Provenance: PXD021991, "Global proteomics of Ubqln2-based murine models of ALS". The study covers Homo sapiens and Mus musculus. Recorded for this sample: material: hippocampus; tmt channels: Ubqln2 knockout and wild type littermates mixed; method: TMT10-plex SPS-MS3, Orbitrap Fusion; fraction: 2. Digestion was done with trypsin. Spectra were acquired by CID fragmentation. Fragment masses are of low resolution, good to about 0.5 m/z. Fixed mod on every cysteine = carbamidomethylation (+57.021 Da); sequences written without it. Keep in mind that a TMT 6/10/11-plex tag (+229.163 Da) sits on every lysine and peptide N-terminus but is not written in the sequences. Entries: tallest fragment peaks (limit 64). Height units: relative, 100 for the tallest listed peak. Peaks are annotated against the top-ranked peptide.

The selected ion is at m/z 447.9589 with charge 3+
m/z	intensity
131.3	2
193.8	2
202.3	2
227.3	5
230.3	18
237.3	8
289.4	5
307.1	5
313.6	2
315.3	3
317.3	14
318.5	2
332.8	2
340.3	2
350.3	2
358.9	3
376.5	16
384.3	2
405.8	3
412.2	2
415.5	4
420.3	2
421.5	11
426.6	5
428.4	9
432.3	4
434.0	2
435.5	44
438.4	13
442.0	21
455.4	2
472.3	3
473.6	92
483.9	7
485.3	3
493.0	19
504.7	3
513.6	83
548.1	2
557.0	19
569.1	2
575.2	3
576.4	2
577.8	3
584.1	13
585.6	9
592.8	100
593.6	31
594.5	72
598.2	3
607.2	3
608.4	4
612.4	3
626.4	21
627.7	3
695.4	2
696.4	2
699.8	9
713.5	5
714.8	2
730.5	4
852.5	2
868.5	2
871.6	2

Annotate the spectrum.
376.5 (y1 +K), 473.6 (y2 +P), 237.3 (y2 2+), 358.9 (y4 2+ +SR), 415.5 (y5 2+ +I), 513.6 (y7 2+ +PV), 317.3 (b1 +S), 626.4 (b4 +PVI), 713.5 (b5 +S), 435.5 (b6 2+ +R), 483.9 (b7 2+ +P), 455.4 (y2-H2O), 289.4 (a1)

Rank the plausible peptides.
SPVISRPK
Probability: 0.99

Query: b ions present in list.
b1, b4, b5, b6 and b7.

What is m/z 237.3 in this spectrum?
m/z 237.3 is labelled y2 2+, which refers to the last 2 residues (PK), charge 2+.

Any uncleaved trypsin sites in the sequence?
The peptide contains none.

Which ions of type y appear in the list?
y1, y2, y4, y5 and y7.